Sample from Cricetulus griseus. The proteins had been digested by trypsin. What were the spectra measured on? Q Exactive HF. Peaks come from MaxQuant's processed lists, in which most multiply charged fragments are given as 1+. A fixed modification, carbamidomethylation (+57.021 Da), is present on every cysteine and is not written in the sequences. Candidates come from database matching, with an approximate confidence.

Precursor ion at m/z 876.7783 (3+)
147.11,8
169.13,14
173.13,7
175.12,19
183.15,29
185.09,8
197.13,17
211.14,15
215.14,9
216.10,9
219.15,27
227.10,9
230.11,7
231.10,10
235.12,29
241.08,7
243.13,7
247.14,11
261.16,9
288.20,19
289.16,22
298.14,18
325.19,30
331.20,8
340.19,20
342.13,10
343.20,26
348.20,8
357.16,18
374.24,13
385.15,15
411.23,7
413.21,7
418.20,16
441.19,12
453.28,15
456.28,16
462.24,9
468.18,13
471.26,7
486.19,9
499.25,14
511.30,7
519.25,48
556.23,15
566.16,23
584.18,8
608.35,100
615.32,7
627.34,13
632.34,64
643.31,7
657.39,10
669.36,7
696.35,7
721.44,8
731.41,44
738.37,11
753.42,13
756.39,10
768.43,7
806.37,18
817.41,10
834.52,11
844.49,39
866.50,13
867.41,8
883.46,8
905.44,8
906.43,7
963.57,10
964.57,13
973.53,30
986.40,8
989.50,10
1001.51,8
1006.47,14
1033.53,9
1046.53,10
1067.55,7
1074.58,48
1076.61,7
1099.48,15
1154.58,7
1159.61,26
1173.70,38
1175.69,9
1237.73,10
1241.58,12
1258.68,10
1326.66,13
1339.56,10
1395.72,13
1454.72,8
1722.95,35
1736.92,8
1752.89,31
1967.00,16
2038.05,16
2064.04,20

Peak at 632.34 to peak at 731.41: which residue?
Spacing 99.07 -> valine (V), residue mass 99.07.

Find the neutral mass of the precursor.
M = (m/z − 1.00728) × 3 = 2627.313 Da.

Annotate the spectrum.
[(175.12, "y1"), (197.13, "b2-H2O"), (215.14, "b2"), (289.16, "y2"), (298.14, "internal-PEA"), (325.19, "b3-H2O"), (340.19, "internal-LPE"), (343.20, "b3"), (411.23, "internal-LPEA"), (418.20, "y3"), (456.28, "b4"), (519.25, "y4"), (632.34, "y5"), (731.41, "y6"), (753.42, "b7"), (844.49, "y7"), (866.50, "b8"), (973.53, "y8"), (1074.58, "y9")]

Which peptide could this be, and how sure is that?
LTQLPEAIGDCENLTELVLTENR (99%)

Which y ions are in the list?
y1, y2, y3, y4, y5, y6, y7, y8 and y9.